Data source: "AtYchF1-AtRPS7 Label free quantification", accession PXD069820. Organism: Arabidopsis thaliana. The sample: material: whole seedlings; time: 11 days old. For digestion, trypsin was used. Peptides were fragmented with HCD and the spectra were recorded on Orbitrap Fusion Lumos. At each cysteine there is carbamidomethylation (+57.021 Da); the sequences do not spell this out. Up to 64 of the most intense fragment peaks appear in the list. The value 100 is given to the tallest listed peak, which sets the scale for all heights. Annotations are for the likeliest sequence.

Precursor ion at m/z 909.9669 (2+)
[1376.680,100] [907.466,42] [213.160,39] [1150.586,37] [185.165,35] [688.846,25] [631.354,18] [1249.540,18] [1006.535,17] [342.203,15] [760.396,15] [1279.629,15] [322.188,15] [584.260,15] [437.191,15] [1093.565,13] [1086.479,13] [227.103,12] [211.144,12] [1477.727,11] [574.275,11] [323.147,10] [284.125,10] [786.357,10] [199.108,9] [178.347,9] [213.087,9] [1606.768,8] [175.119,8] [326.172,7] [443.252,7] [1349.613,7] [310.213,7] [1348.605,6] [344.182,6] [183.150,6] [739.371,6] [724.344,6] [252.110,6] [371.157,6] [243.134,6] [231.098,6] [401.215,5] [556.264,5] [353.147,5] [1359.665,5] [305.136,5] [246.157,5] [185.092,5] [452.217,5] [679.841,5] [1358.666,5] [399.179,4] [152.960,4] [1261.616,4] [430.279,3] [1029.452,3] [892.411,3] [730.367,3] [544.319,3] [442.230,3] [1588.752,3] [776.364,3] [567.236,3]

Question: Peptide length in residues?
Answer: It contains 17 residues.

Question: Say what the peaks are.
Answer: 175.119 y1 +R; 246.157 y2 +A; 430.279 y4 +AI; 544.319 y5 +N; 631.354 y6 +S; 760.396 y7 +E; 907.466 y8 +F; 1006.535 y9 +V; 1093.565 y10 +S; 1150.586 y11 +G; 1279.629 y12 +E; 1376.680 y13 +P; 688.846 y13^2+; 1477.727 y14 +T; 739.371 y14^2+; 1606.768 y15 +E; 213.160 b2 +VL; 342.203 b3 +E; 443.252 b4 +T; 1261.616 y12-18; 1358.666 y13-18; 1359.665 y13-17; 679.841 y13-18^2+; 730.367 y14-18^2+; 1588.752 y15-18; 185.165 a2; 199.108 internal TP; 213.087 internal ET-18; 227.103 internal PE; 231.098 internal ET; 243.134 internal LE; 284.125 internal PEG; 326.172 internal LET-18; 344.182 internal LET; 371.157 internal PEGS

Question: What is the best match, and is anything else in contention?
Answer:
  VLETPEGSVFESNAIAR (prob. 99%)

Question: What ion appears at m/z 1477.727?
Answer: The signal at m/z 1477.727 is annotated y14: the last 14 residues (TPEGSVFESNAIAR), charge 1+.

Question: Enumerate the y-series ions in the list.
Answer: y1, y2, y4, y5, y6, y7, y8, y9, y10, y11, y12, y13, y14 and y15.

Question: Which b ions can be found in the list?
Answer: b2, b3 and b4.

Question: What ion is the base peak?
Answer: What appears at m/z 1376.680 is y13, namely the last 13 residues (PEGSVFESNAIAR), charge 1+.